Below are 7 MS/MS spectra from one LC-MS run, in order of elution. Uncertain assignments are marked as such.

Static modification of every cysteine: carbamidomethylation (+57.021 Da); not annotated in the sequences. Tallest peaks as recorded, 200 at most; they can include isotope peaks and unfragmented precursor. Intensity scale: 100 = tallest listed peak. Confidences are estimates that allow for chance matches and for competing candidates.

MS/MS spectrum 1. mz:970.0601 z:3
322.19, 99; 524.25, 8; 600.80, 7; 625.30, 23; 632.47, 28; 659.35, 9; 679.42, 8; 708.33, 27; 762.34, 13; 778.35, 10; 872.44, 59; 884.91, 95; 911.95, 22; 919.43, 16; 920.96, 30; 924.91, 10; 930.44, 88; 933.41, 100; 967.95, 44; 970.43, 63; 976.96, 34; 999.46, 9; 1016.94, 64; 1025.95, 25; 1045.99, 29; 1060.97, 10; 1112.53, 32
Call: VDSSTNSS[+79.9663]PSPQQSESLS[+79.9663]PAHTSDFR
Probability correct: 0.40
Close rivals: VDSS[+79.9663]TNSSPSPQQSESLS[+79.9663]PAHTSDFR 0.10; VDS[+79.9663]STNSSPSPQQSESLS[+79.9663]PAHTSDFR 0.10; VDSSTNS[+79.9663]SPSPQQSESLS[+79.9663]PAHTSDFR 0.10
Ion assignments (top candidate):
mz,ion
322.19,y2
524.25,y4
625.30,y5
708.33,y13-H3PO4²⁺
762.34,y6
884.91,y16-H3PO4²⁺
924.91,y16-H2O²⁺
930.44,y8
976.96,y18-H3PO4²⁺
999.46,y9-H3PO4
1016.94,y18-H2O²⁺
1025.95,y18²⁺
1112.53,y10-H3PO4

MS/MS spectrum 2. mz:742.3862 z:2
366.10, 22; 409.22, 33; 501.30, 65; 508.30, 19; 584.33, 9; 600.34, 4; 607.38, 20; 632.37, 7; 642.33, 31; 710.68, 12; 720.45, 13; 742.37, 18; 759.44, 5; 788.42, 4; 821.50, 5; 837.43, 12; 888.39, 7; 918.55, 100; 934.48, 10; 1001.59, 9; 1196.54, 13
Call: TVPST[+79.9663]PTLVVPHR
Probability correct: 0.95
Protein match: Nucleoprotein TPR (TPR, P12270) | Species: Homo sapiens | Order not shown by the fragments: T1-V2, P3-T5, P11-R13
Ion assignments:
mz,ion
409.22,y3
501.30,y9-H3PO4²⁺
508.30,y4
607.38,y5
642.33,y11²⁺
720.45,y6
821.50,y7
918.55,y8
1001.59,y9-H3PO4

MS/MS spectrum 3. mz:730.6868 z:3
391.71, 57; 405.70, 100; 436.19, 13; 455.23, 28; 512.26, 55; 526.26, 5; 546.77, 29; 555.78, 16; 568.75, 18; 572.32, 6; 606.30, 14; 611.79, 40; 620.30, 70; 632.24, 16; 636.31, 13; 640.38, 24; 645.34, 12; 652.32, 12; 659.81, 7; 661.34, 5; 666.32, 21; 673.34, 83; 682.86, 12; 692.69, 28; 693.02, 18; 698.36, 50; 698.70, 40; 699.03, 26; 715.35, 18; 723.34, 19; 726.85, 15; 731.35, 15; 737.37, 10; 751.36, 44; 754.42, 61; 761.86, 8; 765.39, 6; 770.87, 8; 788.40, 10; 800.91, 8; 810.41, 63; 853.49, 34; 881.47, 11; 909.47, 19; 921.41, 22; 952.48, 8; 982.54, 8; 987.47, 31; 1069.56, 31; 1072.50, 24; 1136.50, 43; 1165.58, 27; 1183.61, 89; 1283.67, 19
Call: RPGQSFHVNSEVNSVLS[+79.9663]PR
Probability correct: 0.80
Close rivals: RPGQSFHVNSEVNS[+79.9663]VLSPR 0.20
Protein match: Pumilio homolog 1 (PUM1, Q14671) | Species: Homo sapiens
Ion assignments (top candidate):
mz,ion
405.70,b7²⁺
455.23,b8²⁺
512.26,b9²⁺
526.26,b5
546.77,b10-H2O²⁺
555.78,b10²⁺
611.79,b11-NH3²⁺
620.30,b11²⁺
640.38,y6-H3PO4
645.34,a6
673.34,b6
726.85,b13²⁺
754.42,y7-H3PO4
761.86,b14-NH3²⁺
810.41,b7
853.49,y8-H3PO4
881.47,a8
909.47,b8
982.54,y9-H3PO4
1069.56,y10-H3PO4
1183.61,y11-H3PO4

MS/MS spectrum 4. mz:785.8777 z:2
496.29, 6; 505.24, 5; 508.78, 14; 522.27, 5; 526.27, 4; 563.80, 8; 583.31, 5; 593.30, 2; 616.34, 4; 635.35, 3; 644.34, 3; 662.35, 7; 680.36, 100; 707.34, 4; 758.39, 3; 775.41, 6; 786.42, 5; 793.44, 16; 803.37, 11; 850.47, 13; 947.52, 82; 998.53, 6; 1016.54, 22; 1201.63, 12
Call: ASIGQS[+79.9663]PGLPSTTFK
Probability correct: 0.99
Protein match: Regulation of nuclear pre-mRNA domain-containing protein 2 (RPRD2, Q5VT52) | Species: Homo sapiens | Order not shown by the fragments: A1-S6, S11-K15
Ion assignments:
mz,ion
508.78,y10-H3PO4²⁺
526.27,b6-H3PO4
583.31,y5
662.35,y6-H2O
680.36,y6
793.44,y7
850.47,y8
947.52,y9
1016.54,y10-H3PO4
1201.63,y12-H3PO4

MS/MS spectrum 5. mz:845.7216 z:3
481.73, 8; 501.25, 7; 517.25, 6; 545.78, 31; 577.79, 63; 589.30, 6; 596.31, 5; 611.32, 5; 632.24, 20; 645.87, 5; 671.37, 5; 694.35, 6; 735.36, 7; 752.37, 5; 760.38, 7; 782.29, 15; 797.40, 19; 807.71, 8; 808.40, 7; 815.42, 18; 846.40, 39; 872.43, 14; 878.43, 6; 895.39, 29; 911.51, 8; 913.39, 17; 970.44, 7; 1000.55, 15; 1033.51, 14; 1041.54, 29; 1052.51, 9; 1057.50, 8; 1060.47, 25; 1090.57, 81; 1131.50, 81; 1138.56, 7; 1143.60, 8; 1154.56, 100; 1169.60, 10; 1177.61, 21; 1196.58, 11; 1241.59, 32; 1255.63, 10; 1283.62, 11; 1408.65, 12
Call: RQS[+79.9663]FGGSLFAYSPGGAHGM[+15.9949]LSSPK
Probability correct: 0.80
Close rivals: RQSFGGS[+79.9663]LFAYSPGGAHGM[+15.9949]LSSPK 0.10
Protein match: AT-rich interactive domain-containing protein 3A (ARID3A, Q99856) | Species: Homo sapiens
Ion assignments (top candidate):
mz,ion
501.25,b4-H3PO4
545.78,y12-CH4SO²⁺
577.79,y12²⁺
671.37,y7-CH4SO
735.36,y7
782.29,b7-H2O
815.42,b8-H3PO4
872.43,y8
895.39,b8-H2O
913.39,b8
1033.51,b10-H3PO4
1057.50,y11
1060.47,b9
1090.57,y12-CH4SO
1131.50,b10
1154.56,y12
1196.58,b11-H3PO4
1241.59,y13
1283.62,b12-H3PO4

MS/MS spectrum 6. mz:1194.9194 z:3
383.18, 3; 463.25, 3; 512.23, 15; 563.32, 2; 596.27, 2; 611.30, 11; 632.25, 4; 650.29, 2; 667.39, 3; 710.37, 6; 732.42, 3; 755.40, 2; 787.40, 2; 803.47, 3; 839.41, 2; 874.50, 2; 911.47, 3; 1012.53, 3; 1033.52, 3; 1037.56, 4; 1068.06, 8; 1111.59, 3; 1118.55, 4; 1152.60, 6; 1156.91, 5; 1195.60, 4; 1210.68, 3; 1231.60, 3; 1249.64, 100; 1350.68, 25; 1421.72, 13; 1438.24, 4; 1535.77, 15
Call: T[+79.9663]LDAEVVEKPAKEETVVENATPDYAAGLVSTQK
Probability correct: 0.85
Protein match: Negative elongation factor A (NELFA, Q9H3P2) | Species: Homo sapiens | Order not shown by the fragments: T1-E18, P22-D23, G27-V29, S30-K33
Ion assignments:
mz,ion
463.25,y4
512.23,b5-H3PO4
611.30,b6-H3PO4
710.37,b7-H3PO4
732.42,y7
803.47,y8
839.41,b8-H3PO4
874.50,y9
1037.56,y10
1249.64,y12
1350.68,y13
1421.72,y14
1535.77,y15

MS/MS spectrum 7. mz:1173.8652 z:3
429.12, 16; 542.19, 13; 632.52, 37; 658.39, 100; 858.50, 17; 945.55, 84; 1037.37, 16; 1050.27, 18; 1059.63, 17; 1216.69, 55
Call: SDDELLDDFFHDQSTATS[+79.9663]QAGTLSSIPTALTR
Probability correct: 0.20
Close rivals: S[+79.9663]DDELLDDFFHDQSTATSQAGTLSSIPTALTR 0.15; SDDELLDDFFHDQS[+79.9663]TATSQAGTLSSIPTALTR 0.10; SDDELLDDFFHDQSTAT[+79.9663]SQAGTLSSIPTALTR 0.10
Ion assignments (top candidate):
mz,ion
429.12,b4-H2O
658.39,y6
858.50,y8
945.55,y9
1216.69,y12

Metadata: Species of origin: Homo sapiens. Digestion protease: trypsin. Recorded on Q Exactive.